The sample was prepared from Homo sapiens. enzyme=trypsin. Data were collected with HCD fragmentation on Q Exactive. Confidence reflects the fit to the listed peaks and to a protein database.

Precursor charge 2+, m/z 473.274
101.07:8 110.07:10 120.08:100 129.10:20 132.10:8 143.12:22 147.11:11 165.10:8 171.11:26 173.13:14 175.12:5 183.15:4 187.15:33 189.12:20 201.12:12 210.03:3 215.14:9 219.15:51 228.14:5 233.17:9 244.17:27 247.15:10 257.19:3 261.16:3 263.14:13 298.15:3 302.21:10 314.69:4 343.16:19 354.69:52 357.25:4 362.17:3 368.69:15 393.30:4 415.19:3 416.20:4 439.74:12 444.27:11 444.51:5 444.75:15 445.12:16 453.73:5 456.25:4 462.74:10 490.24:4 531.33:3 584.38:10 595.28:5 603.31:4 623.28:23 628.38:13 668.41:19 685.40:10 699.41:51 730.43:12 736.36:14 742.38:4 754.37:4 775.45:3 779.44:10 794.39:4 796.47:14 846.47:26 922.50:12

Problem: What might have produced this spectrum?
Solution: {"VFDVQIPK": "secure"}

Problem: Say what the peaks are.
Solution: 120.08 [imm F] | 219.15 [a(2)] | 699.41 [y(6)] | 244.17 [y(2)] | 846.47 [y(7)] | 129.10 [y(1)-H2O] | 343.16 [int. DVQ] | 147.11 [y(1)] | 247.15 [b(2)] | 584.38 [y(5)] | 101.07 [imm Q] | 490.24 [int. FDVQ] | 456.25 [int. DVQI] | 357.25 [y(3)] | 362.17 [b(3)]

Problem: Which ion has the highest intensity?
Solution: m/z 120.08 is labelled imm F, which refers to the immonium ion of phenylalanine.

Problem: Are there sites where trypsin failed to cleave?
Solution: Missed sites: 0.